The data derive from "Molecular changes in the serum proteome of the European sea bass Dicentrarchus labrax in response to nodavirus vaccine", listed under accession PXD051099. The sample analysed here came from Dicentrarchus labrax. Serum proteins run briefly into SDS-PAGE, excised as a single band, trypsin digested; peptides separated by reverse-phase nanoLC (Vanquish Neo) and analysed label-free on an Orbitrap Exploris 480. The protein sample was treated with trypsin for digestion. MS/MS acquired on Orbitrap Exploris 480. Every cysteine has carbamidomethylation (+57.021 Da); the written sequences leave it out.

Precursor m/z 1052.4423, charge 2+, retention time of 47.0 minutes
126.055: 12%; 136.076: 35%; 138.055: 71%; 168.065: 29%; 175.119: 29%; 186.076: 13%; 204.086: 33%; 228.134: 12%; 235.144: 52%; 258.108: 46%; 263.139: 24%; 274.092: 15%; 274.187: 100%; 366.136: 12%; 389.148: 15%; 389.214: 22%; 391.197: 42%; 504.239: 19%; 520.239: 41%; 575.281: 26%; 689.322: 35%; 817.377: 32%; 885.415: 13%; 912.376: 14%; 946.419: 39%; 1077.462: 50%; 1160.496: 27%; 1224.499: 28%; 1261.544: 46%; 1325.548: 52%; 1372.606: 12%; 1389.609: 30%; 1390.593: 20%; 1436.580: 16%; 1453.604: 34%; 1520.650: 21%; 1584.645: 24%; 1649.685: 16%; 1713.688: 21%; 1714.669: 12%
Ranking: {"YVQEMQTM[Oxidation]MEQNADDVR": "98%"}
Monoisotopic mass: 2102.8707 Da
Share of listed intensity explained: 80%
Organism: Dicentrarchus labrax
Neutral mass: 2102.870 Da
Residues whose order the peaks leave open: Y1-V2
Matched peaks: 136.076 -> Y immonium; 175.119 -> y1; 228.134 -> internal VQ; 235.144 -> a2; 258.108 -> internal QE; 263.139 -> b2; 274.187 -> y2; 389.148 -> internal QEM; 389.214 -> y3; 391.197 -> b3; 504.239 -> y4; 520.239 -> b4; 575.281 -> y5; 689.322 -> y6; 817.377 -> y7; 912.376 -> y15-H2O++; 946.419 -> y8; 1077.462 -> y9; 1160.496 -> y10-CH4SO; 1224.499 -> y10; 1261.544 -> y11-CH4SO; 1325.548 -> y11; 1389.609 -> y12-CH4SO; 1436.580 -> y12-NH3; 1453.604 -> y12; 1520.650 -> y13-CH4SO; 1584.645 -> y13; 1649.685 -> y14-CH4SO; 1713.688 -> y14